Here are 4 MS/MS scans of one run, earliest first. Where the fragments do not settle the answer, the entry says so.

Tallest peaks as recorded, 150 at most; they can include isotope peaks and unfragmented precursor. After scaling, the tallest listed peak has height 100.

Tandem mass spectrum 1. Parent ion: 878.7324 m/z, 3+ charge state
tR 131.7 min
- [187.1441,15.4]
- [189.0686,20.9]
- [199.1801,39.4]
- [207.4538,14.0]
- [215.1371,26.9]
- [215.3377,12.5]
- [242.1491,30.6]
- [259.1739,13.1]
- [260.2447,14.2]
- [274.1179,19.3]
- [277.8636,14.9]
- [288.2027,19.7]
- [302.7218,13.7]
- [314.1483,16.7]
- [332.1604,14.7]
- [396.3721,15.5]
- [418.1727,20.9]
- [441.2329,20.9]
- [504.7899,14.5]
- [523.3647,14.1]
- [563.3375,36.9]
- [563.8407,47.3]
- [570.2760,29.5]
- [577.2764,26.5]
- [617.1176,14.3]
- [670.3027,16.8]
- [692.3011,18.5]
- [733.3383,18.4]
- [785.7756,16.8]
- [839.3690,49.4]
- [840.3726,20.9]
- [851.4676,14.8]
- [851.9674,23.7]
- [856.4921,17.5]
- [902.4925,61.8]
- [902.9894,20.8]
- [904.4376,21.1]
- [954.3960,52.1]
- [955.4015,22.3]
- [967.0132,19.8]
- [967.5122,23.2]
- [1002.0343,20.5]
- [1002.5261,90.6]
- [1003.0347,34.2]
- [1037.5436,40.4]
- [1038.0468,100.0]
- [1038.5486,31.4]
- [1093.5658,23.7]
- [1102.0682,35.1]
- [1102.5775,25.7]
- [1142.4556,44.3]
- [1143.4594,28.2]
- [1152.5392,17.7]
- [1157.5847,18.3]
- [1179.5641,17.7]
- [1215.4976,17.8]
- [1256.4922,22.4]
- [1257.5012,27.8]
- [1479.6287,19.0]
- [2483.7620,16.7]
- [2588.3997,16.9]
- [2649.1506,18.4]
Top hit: IIPTLEEYQQYNGMDFDC[+57.0215]ELR (90%)
Intensity explained: 23%; Protein's organism: Sparus aurata
Peaks accounted for: y7 = 954.3960 | y6 = 839.3690 | y9 = 1142.4556 | a2 = 199.1801 | y9 13C = 1143.4594 | y10 13C = 1257.5012 | y4 = 577.2764 | y10 = 1256.4922 | y7 13C = 955.4015 | y6 13C = 840.3726 | y2 = 288.2027 | y5 = 692.3011

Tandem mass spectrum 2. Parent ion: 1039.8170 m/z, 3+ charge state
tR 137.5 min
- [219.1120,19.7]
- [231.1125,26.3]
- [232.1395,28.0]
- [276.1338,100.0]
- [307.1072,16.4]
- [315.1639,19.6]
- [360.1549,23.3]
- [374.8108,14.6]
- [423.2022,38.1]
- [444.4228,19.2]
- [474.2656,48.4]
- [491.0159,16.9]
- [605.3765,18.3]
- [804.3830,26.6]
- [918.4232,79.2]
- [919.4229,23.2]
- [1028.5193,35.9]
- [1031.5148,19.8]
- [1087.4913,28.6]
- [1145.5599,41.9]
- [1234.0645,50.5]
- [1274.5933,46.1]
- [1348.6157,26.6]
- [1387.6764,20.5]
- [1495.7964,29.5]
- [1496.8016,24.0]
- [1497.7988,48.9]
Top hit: GFAFVEFESTDDAKDALENLNNTDIEGR (90%)
Intensity explained: 66%; Protein's organism: Sparus aurata
Peaks accounted for: b3 = 276.1338 | y8 = 918.4232 | y22²⁺ = 1234.0645 | y4 = 474.2656 | y11 = 1274.5933 | y10 = 1145.5599 | b4 = 423.2022 | y20-NH3²⁺ = 1087.4913 | y2 = 232.1395 | y7 = 804.3830 | y8 13C = 919.4229 | y12 = 1387.6764 | y9 = 1031.5148 | FA internal = 219.1120 | DAK internal = 315.1639

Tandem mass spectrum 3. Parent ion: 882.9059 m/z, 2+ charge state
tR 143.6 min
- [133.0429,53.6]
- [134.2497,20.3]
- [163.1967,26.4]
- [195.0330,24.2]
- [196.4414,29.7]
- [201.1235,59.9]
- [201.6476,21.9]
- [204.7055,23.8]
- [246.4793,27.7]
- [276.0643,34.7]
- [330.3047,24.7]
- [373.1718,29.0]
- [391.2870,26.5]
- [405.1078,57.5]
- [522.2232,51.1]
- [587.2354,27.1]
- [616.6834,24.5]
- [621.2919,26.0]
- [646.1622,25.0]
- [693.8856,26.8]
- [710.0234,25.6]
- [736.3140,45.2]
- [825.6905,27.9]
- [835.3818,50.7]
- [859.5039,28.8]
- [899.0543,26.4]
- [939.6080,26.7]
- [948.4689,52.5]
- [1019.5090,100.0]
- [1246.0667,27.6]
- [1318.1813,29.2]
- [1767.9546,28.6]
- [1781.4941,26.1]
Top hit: DLC[+57.0215]DELALVDVMEDK (90%)
Intensity explained: 46%; Protein's organism: Sparus aurata
Peaks accounted for: y9 = 1019.5090 | a2 = 201.1235 | C[+57.0215]DE internal = 405.1078 | immonium C(cam) = 133.0429 | y8 = 948.4689 | y4 = 522.2232 | y7 = 835.3818 | y6 = 736.3140 | y3-H2O = 373.1718 | y5 = 621.2919

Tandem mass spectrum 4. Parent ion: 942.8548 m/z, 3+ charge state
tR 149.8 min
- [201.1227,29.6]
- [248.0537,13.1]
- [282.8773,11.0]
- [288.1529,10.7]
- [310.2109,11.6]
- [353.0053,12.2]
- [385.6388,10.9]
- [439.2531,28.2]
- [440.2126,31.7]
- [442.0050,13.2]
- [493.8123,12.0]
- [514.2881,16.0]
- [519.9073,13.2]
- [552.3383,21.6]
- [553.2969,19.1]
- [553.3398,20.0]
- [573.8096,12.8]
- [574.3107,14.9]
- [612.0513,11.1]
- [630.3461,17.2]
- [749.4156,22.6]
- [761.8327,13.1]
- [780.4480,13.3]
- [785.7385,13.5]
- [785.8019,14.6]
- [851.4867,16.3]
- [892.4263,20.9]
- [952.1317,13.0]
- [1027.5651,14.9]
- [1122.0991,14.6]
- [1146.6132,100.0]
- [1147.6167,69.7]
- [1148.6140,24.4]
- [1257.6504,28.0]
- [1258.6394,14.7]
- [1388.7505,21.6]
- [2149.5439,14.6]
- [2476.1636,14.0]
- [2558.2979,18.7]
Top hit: SISTSIPVLELIDALQPNSVNFELVK (60%)
Peaks accounted for: y10 = 1146.6132 | y10 13C = 1147.6167 | b2 = 201.1227 | PVLE internal = 439.2531 | y11-NH3 = 1257.6504 | y10 13C2 = 1148.6140 | y6 = 749.4156 | PVLEL internal = 552.3383 | y10²⁺ 13C = 574.3107 | b10 = 1027.5651 | y10²⁺ = 573.8096 | IPV internal = 310.2109 | b3 = 288.1529

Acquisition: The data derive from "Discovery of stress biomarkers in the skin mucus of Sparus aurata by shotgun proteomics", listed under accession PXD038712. The material is from Sparus aurata. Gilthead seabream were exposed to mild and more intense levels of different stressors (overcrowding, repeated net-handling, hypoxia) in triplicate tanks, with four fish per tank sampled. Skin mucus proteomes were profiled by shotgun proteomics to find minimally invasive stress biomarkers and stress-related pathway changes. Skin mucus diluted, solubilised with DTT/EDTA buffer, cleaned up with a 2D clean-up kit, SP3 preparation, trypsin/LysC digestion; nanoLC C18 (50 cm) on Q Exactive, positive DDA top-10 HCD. Recorded for this sample: material: skin mucus; treatment: hypoxia. Enzymatic digestion was performed using trypsin. Recorded on Q Exactive.